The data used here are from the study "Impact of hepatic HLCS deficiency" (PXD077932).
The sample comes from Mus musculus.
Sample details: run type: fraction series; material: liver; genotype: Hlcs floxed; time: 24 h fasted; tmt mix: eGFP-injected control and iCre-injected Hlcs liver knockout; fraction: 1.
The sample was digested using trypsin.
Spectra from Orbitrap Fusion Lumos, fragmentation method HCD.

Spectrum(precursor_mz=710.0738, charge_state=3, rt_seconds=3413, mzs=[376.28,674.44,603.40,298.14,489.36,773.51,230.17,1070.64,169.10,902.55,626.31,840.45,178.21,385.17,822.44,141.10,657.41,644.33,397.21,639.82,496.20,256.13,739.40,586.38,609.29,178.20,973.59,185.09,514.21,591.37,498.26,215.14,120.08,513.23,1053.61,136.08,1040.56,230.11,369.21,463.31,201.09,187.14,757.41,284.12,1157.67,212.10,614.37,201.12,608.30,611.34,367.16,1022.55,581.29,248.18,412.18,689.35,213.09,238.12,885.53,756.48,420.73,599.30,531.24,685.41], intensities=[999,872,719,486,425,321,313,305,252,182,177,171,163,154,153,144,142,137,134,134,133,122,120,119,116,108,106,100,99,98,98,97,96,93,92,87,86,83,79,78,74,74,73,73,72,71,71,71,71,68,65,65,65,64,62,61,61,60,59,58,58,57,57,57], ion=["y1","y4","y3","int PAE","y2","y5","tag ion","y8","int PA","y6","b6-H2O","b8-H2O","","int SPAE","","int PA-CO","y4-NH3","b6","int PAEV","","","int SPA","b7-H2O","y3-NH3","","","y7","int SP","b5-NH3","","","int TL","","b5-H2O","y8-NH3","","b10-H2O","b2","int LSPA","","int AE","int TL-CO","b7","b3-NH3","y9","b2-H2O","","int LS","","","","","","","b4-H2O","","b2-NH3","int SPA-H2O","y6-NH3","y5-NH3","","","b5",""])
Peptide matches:
* QTAETLLTLSPAEVANLK(tmt), 0.99
Cleavages seen: 13 of 17; Protein: Cytidine monophosphate-N-acetylneuraminic acid hydroxylase (Cmah, Q61419); Protein positions: 6-23; Precursor neutral mass: 2127.200 Da